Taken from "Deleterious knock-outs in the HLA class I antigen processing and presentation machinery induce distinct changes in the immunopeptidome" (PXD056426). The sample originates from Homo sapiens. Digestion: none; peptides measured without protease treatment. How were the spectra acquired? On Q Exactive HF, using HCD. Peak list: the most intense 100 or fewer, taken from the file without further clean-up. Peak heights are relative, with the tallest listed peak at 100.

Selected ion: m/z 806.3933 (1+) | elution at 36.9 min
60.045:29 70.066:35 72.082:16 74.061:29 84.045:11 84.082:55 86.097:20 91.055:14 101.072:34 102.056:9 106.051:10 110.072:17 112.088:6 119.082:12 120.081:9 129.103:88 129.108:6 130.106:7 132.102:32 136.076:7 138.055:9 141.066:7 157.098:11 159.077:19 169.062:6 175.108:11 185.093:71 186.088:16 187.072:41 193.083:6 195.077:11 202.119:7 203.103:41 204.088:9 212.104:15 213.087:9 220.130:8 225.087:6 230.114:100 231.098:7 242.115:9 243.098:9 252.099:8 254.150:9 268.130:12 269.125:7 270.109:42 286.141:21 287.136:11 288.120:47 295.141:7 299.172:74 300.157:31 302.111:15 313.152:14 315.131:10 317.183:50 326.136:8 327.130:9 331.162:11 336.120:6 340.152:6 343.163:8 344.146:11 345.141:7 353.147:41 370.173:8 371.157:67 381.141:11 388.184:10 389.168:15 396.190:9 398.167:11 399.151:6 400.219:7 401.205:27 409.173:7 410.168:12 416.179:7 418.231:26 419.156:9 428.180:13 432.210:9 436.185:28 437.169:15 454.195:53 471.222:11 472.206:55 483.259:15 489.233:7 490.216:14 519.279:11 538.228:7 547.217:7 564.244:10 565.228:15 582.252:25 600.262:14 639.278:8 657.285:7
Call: GETTTQGL [very high, 99%]
Chemical formula: C32H55N9O15
Monoisotopic mass: 805.3818 Da
Error: +5.3 ppm
Cleavages seen: 5 of 7
Measured neutral mass: 805.386 Da
Order not fixed by the main ion series: G1-E2, Q6-G7
Ions assigned: 132.102 (y1), 317.183 (y3), 418.231 (y4), 519.279 (y5), 187.072 (b2), 288.120 (b3), 389.168 (b4), 490.216 (b5), 299.172 (y3-H2O), 400.219 (y4-H2O), 401.205 (y4-NH3), 371.157 (b4-H2O), 472.206 (b5-H2O), 600.262 (b6-H2O), 657.285 (b7-H2O), 159.077 (a2), 269.125 (internal TQG-H2O), 287.136 (internal TQG), 313.152 (internal TTQ-H2O), 331.162 (internal TTQ), 388.184 (internal TTQG), 432.210 (internal TTTQ), 74.061 (immonium T), 84.045 (immonium E-H2O), 86.097 (immonium L/I), 101.072 (immonium Q), 102.056 (immonium E)